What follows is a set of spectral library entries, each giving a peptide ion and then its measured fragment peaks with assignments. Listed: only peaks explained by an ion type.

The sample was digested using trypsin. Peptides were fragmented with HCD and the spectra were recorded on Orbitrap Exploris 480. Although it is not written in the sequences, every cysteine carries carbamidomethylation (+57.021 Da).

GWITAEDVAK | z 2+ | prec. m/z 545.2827
129.102 / 8 <y1-H2O>, 130.086 / 3 <y1-NH3>, 147.113 / 8 <y1>, 173.092 / 4 <int(TA)>, 187.145 / 4 <int(IT-CO)>, 201.123 / 4 <y2-NH3>
215.139 / 8 <int(IT)>, 216.113 / 45 <a2>, 218.149 / 9 <y2>, 244.108 / 100 <b2>, 245.076 / 5 <int(ED)>, 316.112 / 5 <int(AED)>
317.218 / 6 <y3>, 357.192 / 4 <b3>, 417.161 / 7 <int(TAED)>, 432.244 / 7 <y4>, 561.290 / 7 <y5>, 632.324 / 23 <y6>
733.372 / 84 <y7>, 828.446 / 5 <y8-H2O>, 846.455 / 53 <y8>
Estimated probability: 99%

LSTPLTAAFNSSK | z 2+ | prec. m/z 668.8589
120.081 / 100 <immonium F>, 129.102 / 58 <y1-H2O>, 147.113 / 28 <y1>, 183.113 / 25 <b2-H2O>, 201.123 / 26 <b2>, 284.160 / 22 <b3-H2O>
518.276 / 33 <y10++>, 559.795 / 33 <y11-H2O++>, 724.358 / 24 <y7>, 825.411 / 78 <y8>, 938.496 / 25 <y9>, 1035.546 / 63 <y10>
Estimated probability: 99%

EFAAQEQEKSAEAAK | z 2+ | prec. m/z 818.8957
129.102 / 22 <y1-H2O>, 130.086 / 10 <y1-NH3>, 147.113 / 30 <y1>, 218.149 / 25 <y2>, 249.123 / 27 <a2>, 259.108 / 7 <b2-H2O>
277.118 / 27 <b2>, 289.186 / 26 <y3>, 330.144 / 25 <b3-H2O>, 348.155 / 29 <b3>, 401.181 / 11 <b4-H2O>, 418.227 / 10 <y4>
419.190 / 11 <b4>, 489.268 / 7 <y5>, 547.250 / 8 <b5>, 576.298 / 21 <y6>, 609.800 / 16 <y11++>, 645.319 / 42 <y12++>
676.292 / 7 <b6>, 680.838 / 51 <y13++>, 704.393 / 17 <y7>, 754.373 / 17 <y14++>, 809.888 / 100 <precursor-H2O++>, 833.434 / 17 <y8>
933.394 / 6 <b8>, 944.462 / 11 <y9-NH3>, 961.493 / 26 <y9>, 1090.536 / 46 <y10>, 1218.596 / 32 <y11>, 1289.631 / 22 <y12>
1348.597 / 10 <b12>, 1360.671 / 14 <y13>, 1419.635 / 7 <b13>, 1490.672 / 7 <b14>
Estimated probability: 99%